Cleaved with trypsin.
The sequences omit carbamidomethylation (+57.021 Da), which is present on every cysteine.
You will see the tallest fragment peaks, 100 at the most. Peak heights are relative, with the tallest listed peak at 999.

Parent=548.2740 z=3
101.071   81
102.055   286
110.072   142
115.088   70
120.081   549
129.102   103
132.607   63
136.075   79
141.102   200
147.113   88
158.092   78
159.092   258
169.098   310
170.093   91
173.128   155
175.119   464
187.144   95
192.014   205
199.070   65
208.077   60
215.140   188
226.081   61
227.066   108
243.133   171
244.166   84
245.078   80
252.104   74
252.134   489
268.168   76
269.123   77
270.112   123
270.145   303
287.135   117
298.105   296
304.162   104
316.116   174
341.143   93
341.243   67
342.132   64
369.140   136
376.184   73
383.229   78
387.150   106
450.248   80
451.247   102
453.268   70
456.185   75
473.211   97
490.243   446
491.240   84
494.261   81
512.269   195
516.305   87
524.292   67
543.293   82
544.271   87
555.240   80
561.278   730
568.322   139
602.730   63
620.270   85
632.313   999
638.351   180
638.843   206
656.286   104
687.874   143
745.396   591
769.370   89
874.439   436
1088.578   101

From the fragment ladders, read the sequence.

For precursor m/z 548.2740 and charge 3+: neutral mass 1641.800 Da.

The y ions, taken from the C-terminus, build up from water plus a proton (19.018):
y1 175.119: +156.101 = R
y2 304.162: +129.043 = E
y3 490.243: +186.081 = W
y4 561.278: +71.035 = A
y5 632.313: +71.035 = A
y6 745.396: +113.083 = L/I
y7 874.439: +129.043 = E
y9 1088.578: +214.139 = a gap consistent with L/I + T
Remaining mass between the last y ion and MH+: 554.23 = residues not identified by this step

b series, N-terminal residue first, counted from a proton (1.007):
b2 245.078: +244.071 = a gap consistent with D + E, or M(+15.99) + P
b3 316.116: +71.038 = A
b4 387.150: +71.034 = A
b6 555.240: +168.090 = a gap consistent with A + P
b7 656.286: +101.046 = T
b8 769.370: +113.084 = L/I

Together the steps give [gap 244.071]AA[gap 168.090]TLELAAWER, with each open stretch written as its mass. Each L may be isoleucine.

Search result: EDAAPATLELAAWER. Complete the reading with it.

244.071: ED, 244.070 by calculation
168.090: PA, 168.090 by calculation
The peptide's calculated mass is 1641.800 Da.

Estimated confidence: secure
What each peak is: 175.12 (y1) | 304.16 (y2) | 490.24 (y3) | 561.28 (y4) | 632.31 (y5) | 745.40 (y6) | 874.44 (y7) | 494.26 (y8^2) | 1088.58 (y9) | 245.08 (b2) | 316.12 (b3) | 387.15 (b4) | 555.24 (b6) | 656.29 (b7) | 769.37 (b8) | 158.09 (y1-NH3) | 287.14 (y2-NH3) | 473.21 (y3-NH3) | 227.07 (b2-H2O) | 298.11 (b3-H2O) | 369.14 (b4-H2O) | 102.06 (a1) | 141.10 (internal AP-CO) | 169.10 (internal AP) | 187.14 (internal TL-CO) | 215.14 (internal TL) | 243.13 (internal LE) | 252.13 (internal PAT-H2O) | 270.15 (internal PAT) | 383.23 (internal PATL) | 512.27 (internal PATLE) | 159.09 (immonium W)